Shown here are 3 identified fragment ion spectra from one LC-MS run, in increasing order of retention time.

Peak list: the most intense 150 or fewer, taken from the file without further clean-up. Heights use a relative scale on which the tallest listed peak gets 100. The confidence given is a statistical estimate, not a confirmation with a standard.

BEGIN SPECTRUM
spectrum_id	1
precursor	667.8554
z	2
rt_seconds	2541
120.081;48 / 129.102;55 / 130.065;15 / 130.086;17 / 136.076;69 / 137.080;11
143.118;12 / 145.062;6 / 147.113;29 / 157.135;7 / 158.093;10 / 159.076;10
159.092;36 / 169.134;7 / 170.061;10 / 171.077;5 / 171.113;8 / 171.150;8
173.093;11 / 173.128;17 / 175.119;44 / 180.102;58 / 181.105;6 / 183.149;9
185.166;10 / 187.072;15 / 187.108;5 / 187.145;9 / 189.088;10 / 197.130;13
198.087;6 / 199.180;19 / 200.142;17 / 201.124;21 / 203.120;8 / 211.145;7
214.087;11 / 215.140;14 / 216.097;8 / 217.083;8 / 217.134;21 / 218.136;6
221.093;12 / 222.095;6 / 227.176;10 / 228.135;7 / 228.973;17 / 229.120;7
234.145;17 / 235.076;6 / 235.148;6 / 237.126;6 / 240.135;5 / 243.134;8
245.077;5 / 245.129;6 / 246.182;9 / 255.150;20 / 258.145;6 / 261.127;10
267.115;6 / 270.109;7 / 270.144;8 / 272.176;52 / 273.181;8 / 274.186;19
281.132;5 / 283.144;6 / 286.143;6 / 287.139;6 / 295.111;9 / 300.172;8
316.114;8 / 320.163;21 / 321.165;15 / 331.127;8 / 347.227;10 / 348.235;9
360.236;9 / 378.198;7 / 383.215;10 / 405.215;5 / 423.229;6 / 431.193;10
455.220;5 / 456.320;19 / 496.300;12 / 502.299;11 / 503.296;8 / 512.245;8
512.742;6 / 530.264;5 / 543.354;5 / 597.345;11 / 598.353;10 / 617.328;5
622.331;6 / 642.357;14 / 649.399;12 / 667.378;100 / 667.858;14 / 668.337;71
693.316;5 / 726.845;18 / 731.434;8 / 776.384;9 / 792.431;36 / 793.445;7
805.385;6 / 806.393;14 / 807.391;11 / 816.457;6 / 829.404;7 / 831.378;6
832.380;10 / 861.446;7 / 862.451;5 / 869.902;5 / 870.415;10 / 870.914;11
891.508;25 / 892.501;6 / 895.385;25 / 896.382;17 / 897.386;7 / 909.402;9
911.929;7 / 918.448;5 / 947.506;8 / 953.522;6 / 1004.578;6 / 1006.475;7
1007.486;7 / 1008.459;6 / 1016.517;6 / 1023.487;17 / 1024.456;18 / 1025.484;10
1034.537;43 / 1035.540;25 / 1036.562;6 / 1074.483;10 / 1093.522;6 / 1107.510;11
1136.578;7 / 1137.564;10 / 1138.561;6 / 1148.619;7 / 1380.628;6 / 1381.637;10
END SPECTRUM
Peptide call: GSADLVGIFDKGR
Match probability: 0.90
Not ruled out: none
Identified fragments: 120.081 imm(F), 145.062 b(2), 158.093 y(1)-NH3, 175.119 y(1), 198.087 b(3)-H2O, 216.097 b(3), 331.127 b(4), 360.236 y(3), 622.331 y(5), 667.858 parent++, 792.431 y(7), 891.508 y(8), 1004.578 y(9)

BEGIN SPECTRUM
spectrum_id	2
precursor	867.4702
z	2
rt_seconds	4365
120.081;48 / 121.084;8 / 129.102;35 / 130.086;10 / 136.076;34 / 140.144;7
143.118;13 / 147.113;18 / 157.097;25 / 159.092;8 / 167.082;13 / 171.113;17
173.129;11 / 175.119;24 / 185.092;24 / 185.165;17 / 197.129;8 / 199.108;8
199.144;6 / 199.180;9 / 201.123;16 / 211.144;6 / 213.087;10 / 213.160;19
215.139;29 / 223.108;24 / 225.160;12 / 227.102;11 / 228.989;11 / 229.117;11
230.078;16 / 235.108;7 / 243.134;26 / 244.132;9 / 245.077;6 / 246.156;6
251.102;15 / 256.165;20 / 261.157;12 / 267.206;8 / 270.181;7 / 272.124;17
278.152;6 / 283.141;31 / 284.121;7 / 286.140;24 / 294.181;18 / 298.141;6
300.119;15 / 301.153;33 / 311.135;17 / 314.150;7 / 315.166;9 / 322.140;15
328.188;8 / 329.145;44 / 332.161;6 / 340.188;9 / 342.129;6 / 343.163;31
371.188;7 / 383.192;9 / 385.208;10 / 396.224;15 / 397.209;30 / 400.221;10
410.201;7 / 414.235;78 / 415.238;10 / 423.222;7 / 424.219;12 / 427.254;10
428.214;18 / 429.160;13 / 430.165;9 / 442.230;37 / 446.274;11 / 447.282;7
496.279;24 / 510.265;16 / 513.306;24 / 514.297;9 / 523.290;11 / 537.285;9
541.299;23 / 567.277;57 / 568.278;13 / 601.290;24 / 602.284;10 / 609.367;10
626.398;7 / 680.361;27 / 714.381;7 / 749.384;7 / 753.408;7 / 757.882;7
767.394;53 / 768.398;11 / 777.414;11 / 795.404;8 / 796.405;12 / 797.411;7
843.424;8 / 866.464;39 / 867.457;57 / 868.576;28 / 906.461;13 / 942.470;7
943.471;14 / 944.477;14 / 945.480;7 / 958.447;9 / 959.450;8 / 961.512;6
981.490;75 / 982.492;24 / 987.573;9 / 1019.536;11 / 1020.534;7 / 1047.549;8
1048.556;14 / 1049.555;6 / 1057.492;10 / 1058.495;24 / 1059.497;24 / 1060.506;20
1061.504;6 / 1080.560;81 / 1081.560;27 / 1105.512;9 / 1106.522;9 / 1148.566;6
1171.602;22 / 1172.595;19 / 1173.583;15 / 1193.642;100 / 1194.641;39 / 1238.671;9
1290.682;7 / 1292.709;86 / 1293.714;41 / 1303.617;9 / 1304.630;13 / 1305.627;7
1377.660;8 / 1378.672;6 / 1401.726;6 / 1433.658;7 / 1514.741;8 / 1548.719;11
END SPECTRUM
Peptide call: LGDGVVLVDVSIGSEFK
Match probability: 0.99
Not ruled out: none
Identified fragments: 120.081 imm(F), 121.084 imm(F) isotope, 129.102 y(1)-H2O, 130.086 y(1)-NH3, 143.118 a(2), 147.113 y(1), 171.113 b(2), 230.078 GDG internal, 256.165 GVV internal, 272.124 DGV internal, 286.140 b(3), 294.181 y(2), 315.166 a(4), 328.188 LVD internal, 329.145 GDGV internal, 343.163 b(4), 414.235 a(5), 415.238 a(5) isotope, 423.222 y(3), 424.219 b(5)-H2O, 427.254 VLVD internal, 442.230 b(5), 513.306 a(6), 523.290 b(6)-H2O, 541.299 b(6), 567.277 y(5), 568.278 y(5) isotope, 680.361 y(6), 749.384 y(7)-H2O, 767.394 y(7), 768.398 y(7) isotope, 981.490 y(9), 982.492 y(9) isotope, 1080.560 y(10), 1081.560 y(10) isotope, 1193.642 y(11), 1194.641 y(11) isotope, 1292.709 y(12), 1293.714 y(12) isotope

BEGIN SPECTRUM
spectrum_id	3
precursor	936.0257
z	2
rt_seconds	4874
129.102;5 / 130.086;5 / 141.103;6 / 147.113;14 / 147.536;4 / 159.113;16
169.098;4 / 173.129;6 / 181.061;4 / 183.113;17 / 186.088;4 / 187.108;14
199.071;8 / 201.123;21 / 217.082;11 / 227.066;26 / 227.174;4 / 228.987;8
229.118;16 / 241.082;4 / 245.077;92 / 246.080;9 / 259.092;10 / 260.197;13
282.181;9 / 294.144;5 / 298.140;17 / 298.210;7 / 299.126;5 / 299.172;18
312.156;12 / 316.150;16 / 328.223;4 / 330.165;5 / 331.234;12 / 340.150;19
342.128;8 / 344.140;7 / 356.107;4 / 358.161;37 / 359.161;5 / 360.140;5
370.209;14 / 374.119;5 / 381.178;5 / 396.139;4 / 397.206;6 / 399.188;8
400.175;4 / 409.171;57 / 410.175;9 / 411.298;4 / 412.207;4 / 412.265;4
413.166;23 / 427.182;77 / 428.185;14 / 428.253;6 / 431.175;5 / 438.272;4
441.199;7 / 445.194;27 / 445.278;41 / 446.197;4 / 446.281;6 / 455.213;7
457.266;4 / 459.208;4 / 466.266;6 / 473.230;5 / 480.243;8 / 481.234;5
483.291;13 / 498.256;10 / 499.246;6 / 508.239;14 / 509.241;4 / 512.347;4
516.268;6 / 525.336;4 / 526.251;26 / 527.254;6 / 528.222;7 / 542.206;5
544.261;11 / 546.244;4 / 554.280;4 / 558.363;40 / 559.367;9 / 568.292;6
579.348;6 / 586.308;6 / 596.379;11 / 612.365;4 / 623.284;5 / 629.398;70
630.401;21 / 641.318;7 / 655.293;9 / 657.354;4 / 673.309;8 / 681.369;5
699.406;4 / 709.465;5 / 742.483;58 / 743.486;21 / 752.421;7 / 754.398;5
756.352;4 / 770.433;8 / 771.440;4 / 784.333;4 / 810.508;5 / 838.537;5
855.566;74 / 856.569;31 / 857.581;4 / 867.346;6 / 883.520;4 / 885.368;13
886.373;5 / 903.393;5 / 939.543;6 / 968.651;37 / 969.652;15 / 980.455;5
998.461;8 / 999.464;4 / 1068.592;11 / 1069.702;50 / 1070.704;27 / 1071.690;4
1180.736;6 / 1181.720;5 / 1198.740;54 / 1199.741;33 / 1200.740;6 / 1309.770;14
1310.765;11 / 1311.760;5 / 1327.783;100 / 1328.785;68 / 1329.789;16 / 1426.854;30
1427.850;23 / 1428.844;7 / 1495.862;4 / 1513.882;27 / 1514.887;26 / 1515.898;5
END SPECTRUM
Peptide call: EDLSVEETILLALNALK
Match probability: 0.99
Not ruled out: none
Identified fragments: 129.102 y(1)-H2O, 130.086 y(1)-NH3, 147.113 y(1), 159.113 SV-CO internal, 169.098 SV-H2O internal, 173.129 LS-CO internal, 183.113 LS-H2O internal, 186.088 NA internal, 187.108 SV internal, 201.123 LS internal, 217.082 a(2), 227.066 b(2)-H2O, 227.174 IL internal, 229.118 DL internal, 241.082 EE-H2O internal, 245.077 b(2), 246.080 b(2) isotope, 259.092 EE internal, 260.197 y(2), 298.140 DLS-H2O internal, 298.210 LLA internal, 299.172 ALN internal, 316.150 DLS internal, 328.223 TIL internal, 330.165 a(3), 331.234 y(3), 340.150 b(3)-H2O, 342.128 EET-H2O internal, 358.161 b(3), 359.161 b(3) isotope, 360.140 EET internal, 370.209 ALNA internal, 411.298 ILLA internal, 427.182 b(4)-H2O, 428.185 b(4)-H2O isotope, 428.253 y(4)-NH3, 445.194 b(4), 445.278 y(4), 446.197 b(4) isotope, 446.281 y(4) isotope, 457.266 ETIL internal, 459.208 VEET internal, 516.268 a(5), 526.251 b(5)-H2O, 527.254 b(5)-H2O isotope, 544.261 b(5), 558.363 y(5), 559.367 y(5) isotope, 629.398 y(6), 630.401 y(6) isotope, 655.293 b(6)-H2O, 673.309 b(6), 742.483 y(7), 743.486 y(7) isotope, 784.333 b(7)-H2O, 838.537 y(8)-NH3, 855.566 y(8), 856.569 y(8) isotope, 903.393 b(8), 968.651 y(9), 969.652 y(9) isotope, 998.461 b(9)-H2O, 999.464 b(9)-H2O isotope, 1069.702 y(10), 1070.704 y(10) isotope, 1180.736 y(11)-H2O, 1181.720 y(11)-NH3, 1198.740 y(11), 1199.741 y(11) isotope, 1200.740 y(11) 2nd isotope, 1309.770 y(12)-H2O, 1310.765 y(12)-H2O isotope, 1311.760 y(12)-H2O 2nd isotope, 1327.783 y(12), 1328.785 y(12) isotope, 1329.789 y(12) 2nd isotope, 1426.854 y(13), 1427.850 y(13) isotope, 1428.844 y(13) 2nd isotope, 1495.862 y(14)-H2O, 1513.882 y(14), 1514.887 y(14) isotope, 1515.898 y(14) 2nd isotope

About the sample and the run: The sample: organism: Metallosphaera javensis; material: whole cells; treatment: none (host monoculture). The peptides come from proteins digested with trypsin. For these measurements the instrument was Orbitrap Exploris 480 and fragmentation was done by HCD.